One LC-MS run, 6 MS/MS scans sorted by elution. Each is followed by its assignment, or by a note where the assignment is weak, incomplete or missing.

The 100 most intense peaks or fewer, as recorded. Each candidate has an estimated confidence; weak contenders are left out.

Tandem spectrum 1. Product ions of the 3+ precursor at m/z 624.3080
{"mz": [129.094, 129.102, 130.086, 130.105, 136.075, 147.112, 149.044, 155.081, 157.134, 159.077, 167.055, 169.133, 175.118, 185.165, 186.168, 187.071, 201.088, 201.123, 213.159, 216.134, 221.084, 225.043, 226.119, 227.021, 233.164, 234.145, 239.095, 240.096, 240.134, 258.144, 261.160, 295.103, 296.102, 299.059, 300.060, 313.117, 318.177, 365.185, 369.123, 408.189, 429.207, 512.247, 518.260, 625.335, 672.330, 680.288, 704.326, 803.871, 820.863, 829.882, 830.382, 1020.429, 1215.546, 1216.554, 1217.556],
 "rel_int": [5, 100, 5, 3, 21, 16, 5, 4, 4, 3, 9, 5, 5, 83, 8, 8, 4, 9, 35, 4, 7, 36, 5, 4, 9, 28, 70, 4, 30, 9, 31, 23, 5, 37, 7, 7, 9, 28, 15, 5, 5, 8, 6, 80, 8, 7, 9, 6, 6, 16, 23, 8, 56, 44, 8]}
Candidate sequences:
* VLADEKPVGEEDAAEGNK | good, 90%
Matched intensity: 48%
Organism: Glycine max
Order not fixed by the main ion series: V1-L2, A3-E5, P7-E11, D12-A13, A14-E15
Peak assignments: 129.102 [y(1)-H2O+], 130.086 [y(1)-NH3+], 130.105 [y(1)-H2O+ M+1], 147.112 [y(1)+], 185.165 [a(2)+], 186.168 [a(2)+ M+1], 213.159 [b(2)+], 261.160 [y(2)+], 318.177 [y(3)+], 408.189 [y(8)-H2O++], 429.207 [y(4)-H2O+], 518.260 [y(5)+], 672.330 [y(13)++], 704.326 [y(7)+], 820.863 [y(16)-H2O++], 829.882 [y(16)++], 830.382 [y(16)++ M+1], 1215.546 [y(12)+], 1216.554 [y(12)+ M+1], 1217.556 [y(12)+ M+2]

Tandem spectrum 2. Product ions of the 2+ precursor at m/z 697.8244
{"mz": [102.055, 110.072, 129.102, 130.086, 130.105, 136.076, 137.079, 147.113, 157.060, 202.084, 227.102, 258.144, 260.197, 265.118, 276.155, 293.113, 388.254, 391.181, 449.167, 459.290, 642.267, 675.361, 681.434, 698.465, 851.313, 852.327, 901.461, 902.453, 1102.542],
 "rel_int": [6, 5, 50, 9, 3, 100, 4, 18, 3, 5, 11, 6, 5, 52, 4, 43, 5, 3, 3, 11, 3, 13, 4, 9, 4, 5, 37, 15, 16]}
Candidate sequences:
* YESNPESEAQLK | firm, 99%
Matched intensity: 86%
Order not fixed by the main ion series: Y1-E2, S3-N4, P5-E6, S7-E8
Peak assignments: 102.055 [imm. E], 129.102 [y(1)-H2O+], 130.086 [y(1)-NH3+], 130.105 [y(1)-H2O+ M+1], 136.076 [imm. Y], 137.079 [imm. Y M+1], 147.113 [y(1)+], 227.102 [internal PE], 260.197 [y(2)+], 265.118 [a(2)+], 293.113 [b(2)+], 388.254 [y(3)+], 459.290 [y(4)+], 642.267 [internal PESEAQ], 675.361 [y(6)+], 901.461 [y(8)+], 1102.542 [y(10)+]

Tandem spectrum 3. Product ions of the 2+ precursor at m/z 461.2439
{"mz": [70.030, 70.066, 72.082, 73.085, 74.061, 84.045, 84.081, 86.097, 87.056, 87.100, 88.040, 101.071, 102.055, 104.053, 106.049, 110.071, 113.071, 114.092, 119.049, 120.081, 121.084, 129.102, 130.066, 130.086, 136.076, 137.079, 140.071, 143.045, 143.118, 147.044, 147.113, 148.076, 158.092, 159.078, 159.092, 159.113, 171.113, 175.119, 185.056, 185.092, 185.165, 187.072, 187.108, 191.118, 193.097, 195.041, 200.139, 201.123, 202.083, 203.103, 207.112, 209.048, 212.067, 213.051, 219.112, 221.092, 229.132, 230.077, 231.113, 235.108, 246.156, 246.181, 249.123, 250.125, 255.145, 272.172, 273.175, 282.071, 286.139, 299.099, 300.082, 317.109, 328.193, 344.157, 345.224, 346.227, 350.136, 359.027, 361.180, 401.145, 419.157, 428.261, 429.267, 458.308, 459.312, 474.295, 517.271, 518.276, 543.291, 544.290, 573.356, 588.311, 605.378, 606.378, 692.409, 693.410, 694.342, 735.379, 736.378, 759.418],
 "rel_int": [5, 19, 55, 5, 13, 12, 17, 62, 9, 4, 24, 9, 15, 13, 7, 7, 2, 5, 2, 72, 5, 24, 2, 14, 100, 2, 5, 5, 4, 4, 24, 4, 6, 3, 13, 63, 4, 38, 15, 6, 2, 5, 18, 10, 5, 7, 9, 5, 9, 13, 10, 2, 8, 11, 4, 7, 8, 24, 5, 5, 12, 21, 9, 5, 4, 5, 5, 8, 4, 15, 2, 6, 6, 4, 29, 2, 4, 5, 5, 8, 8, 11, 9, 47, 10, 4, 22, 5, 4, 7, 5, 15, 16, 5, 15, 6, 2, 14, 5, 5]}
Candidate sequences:
* DNSFIVAR | firm, 99%
Matched intensity: 41%
Order not fixed by the main ion series: D1-N2
Peak assignments: 72.082 [imm. V], 73.085 [imm. V M+1], 86.097 [imm. L/I], 87.056 [imm. N], 87.100 [imm. L/I M+1], 88.040 [a(1)+], 120.081 [imm. F], 121.084 [imm. F M+1], 158.092 [y(1)-NH3+], 175.119 [y(1)+], 202.083 [a(2)+], 212.067 [b(2)-H2O+], 213.051 [b(2)-NH3+], 229.132 [y(2)-NH3+], 230.077 [b(2)+], 246.156 [y(2)+], 299.099 [b(3)-H2O+], 300.082 [b(3)-NH3+], 317.109 [b(3)+], 345.224 [y(3)+], 346.227 [y(3)+ M+1], 458.308 [y(4)+], 459.312 [y(4)+ M+1], 605.378 [y(5)+], 606.378 [y(5)+ M+1], 692.409 [y(6)+], 693.410 [y(6)+ M+1]

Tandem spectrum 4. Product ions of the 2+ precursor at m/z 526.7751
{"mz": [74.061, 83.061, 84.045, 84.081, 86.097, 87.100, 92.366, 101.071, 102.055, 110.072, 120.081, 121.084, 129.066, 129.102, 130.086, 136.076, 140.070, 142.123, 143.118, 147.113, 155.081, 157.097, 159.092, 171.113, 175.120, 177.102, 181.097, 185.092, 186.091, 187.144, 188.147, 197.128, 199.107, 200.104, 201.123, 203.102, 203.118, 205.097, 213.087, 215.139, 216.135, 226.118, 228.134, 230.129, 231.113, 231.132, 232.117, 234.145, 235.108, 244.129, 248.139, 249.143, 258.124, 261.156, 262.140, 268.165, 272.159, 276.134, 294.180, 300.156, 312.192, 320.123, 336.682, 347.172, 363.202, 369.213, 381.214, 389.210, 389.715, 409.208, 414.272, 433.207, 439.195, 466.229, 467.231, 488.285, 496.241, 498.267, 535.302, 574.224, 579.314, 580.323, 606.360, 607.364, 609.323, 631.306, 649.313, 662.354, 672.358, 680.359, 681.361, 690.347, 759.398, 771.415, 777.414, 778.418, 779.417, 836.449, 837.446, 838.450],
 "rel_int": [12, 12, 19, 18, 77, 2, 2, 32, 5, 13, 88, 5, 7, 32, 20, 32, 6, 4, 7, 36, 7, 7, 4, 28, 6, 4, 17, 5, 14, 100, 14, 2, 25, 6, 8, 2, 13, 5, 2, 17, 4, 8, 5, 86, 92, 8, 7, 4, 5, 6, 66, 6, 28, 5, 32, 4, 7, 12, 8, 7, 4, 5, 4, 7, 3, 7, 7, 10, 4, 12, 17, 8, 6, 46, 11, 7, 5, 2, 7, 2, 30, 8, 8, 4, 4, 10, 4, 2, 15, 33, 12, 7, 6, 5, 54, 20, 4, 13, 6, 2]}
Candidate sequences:
* QFPTIGFDK | firm, 99%
Matched intensity: 56%
Order not fixed by the main ion series: Q1-F2
Peak assignments: 74.061 [imm. T], 84.045 [imm. Q-NH3], 84.081 [imm. K-NH3], 86.097 [imm. L/I], 87.100 [imm. L/I M+1], 101.071 [a(1)+], 120.081 [imm. F], 121.084 [imm. F M+1], 129.102 [y(1)-H2O+], 130.086 [y(1)-NH3+], 143.118 [internal IG-CO], 147.113 [y(1)+], 171.113 [internal IG], 177.102 [internal GF-CO], 181.097 [internal PT-H2O], 199.107 [internal PT], 205.097 [internal GF], 244.129 [y(2)-H2O+], 248.139 [a(2)+], 249.143 [a(2)+ M+1], 258.124 [b(2)-H2O+], 262.140 [y(2)+], 276.134 [b(2)+], 294.180 [internal PTI-H2O], 312.192 [internal PTI], 320.123 [internal GFD], 369.213 [internal PTIG], 389.210 [y(7)++], 389.715 [y(7)++ M+1], 409.208 [y(3)+], 433.207 [internal IGFD], 466.229 [y(4)+], 467.231 [y(4)+ M+1], 579.314 [y(5)+], 631.306 [internal PTIGFD], 662.354 [y(6)-H2O+], 680.359 [y(6)+], 681.361 [y(6)+ M+1], 759.398 [y(7)-H2O+], 777.414 [y(7)+], 778.418 [y(7)+ M+1], 779.417 [y(7)+ M+2]
Looks chimeric with: TIGVALDFSK (2+, m/z 525.79): 215.139 [b(2)+], 234.145 [y(2)+], 272.159 [b(3)+], 381.214 [y(3)+], 496.241 [y(4)+], 609.323 [y(5)+], 836.449 [y(8)+]

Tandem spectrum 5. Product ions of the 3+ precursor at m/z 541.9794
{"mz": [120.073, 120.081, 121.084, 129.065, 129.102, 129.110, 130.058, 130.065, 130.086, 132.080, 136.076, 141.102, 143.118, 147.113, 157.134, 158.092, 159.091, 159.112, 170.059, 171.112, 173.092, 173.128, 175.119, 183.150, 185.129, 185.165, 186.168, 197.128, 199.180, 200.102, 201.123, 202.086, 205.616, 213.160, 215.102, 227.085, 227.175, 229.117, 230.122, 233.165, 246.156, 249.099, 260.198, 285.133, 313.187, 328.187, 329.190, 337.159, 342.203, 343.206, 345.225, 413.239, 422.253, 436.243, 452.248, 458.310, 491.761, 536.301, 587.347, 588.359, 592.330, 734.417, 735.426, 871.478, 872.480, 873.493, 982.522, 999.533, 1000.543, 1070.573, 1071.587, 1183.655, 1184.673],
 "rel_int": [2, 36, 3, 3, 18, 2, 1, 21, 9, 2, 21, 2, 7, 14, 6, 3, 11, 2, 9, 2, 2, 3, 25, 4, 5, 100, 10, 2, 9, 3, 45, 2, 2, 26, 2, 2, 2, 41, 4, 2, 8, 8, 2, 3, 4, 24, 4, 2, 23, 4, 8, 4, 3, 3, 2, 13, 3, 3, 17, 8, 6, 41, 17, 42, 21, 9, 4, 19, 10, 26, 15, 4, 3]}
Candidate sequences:
* LVDILAQHFEIVAR | firm, 99%
Matched intensity: 77%
Order not fixed by the main ion series: L1-V2
Peak assignments: 120.081 [imm. F], 121.084 [imm. F M+1], 143.118 [internal VA-CO], 157.134 [internal LA-CO], 158.092 [y(1)-NH3+], 171.112 [internal VA], 175.119 [y(1)+], 185.129 [internal LA], 185.165 [a(2)+], 186.168 [a(2)+ M+1], 199.180 [internal IL-CO], 200.102 [internal AQ], 201.123 [internal DI-CO], 213.160 [b(2)+], 215.102 [internal VD], 227.175 [internal IL], 229.117 [internal DI], 230.122 [internal DI M+1], 246.156 [y(2)+], 285.133 [internal HF], 313.187 [internal LAQ], 328.187 [b(3)+], 329.190 [b(3)+ M+1], 337.159 [internal AQH], 342.203 [internal DIL], 343.206 [internal DIL M+1], 345.225 [y(3)+], 413.239 [internal DILA], 436.243 [y(7)++], 458.310 [y(4)+], 491.761 [y(8)-NH3++], 536.301 [precursor-NH3+++], 587.347 [y(5)+], 592.330 [y(10)++], 734.417 [y(6)+], 735.426 [y(6)+ M+1], 871.478 [y(7)+], 872.480 [y(7)+ M+1], 999.533 [y(8)+], 1000.543 [y(8)+ M+1], 1070.573 [y(9)+], 1183.655 [y(10)+]

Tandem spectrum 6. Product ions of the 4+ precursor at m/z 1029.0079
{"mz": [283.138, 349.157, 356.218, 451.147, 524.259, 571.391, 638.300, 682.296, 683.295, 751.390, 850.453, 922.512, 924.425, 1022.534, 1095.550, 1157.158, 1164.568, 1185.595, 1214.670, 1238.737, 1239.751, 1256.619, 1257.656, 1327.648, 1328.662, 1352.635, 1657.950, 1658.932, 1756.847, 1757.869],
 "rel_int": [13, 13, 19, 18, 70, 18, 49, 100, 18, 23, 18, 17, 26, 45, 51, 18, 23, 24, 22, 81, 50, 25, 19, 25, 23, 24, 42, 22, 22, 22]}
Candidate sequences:
* ALQAFHLDAQSWGVNVQPYSGSPANFAAYTAVLNPHDR | tentative, 60%
Peak assignments: 283.138 [internal PAN], 524.259 [y(4)+], 638.300 [y(5)+], 751.390 [y(6)+], 850.453 [y(7)+], 1022.534 [y(9)+], 1095.550 [b(10)+], 1164.568 [b(11)-H2O+], 1185.595 [y(10)+], 1256.619 [y(11)+], 1327.648 [y(12)+], 1328.662 [y(12)+ M+1], 1756.847 [y(16)+]

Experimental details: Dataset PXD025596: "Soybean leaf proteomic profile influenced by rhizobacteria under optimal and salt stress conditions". The analysed material came from Glycine max. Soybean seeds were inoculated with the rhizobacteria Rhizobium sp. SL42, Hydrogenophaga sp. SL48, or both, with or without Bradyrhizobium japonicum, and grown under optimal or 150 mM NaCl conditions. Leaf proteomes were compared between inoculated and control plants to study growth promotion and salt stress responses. The peptides result from digestion with trypsin. MS/MS acquired on Q Exactive HF.